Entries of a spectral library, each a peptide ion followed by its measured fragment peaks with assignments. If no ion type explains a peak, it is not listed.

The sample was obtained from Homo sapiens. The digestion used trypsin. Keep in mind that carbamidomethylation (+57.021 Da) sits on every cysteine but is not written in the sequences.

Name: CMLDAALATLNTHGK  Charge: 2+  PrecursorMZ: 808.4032
'954.536': 100 "y9+"
'841.451': 93 "y8+"
'292.077': 79 "b2+"
'405.162': 78 "b3+"
'1025.578': 69 "y10+"
'770.413': 69 "y7+"
'669.367': 51 "y6+"
'662.264': 43 "b6+"
'591.224': 40 "b5+"
'520.187': 40 "b4+"
'264.080': 38 "a2+"
'556.284': 37 "y5+"
'1211.629': 36 "y12+"
'1324.723': 35 "y13+"
'1096.607': 31 "y11+"
'341.189': 15 "y3+"
'442.240': 15 "y4+"
'573.211': 15 "b5-H2O+"
'747.351': 13 "a7+"
'563.228': 13 "a5+"
'360.155': 11 "internal MLD"
'634.270': 8 "a6+"
'539.257': 7 "y5-NH3+"
'775.340': 6 "b7+"
'644.246': 6 "b6-H2O+"
'752.407': 6 "y7-H2O+"
Assignment confidence: confident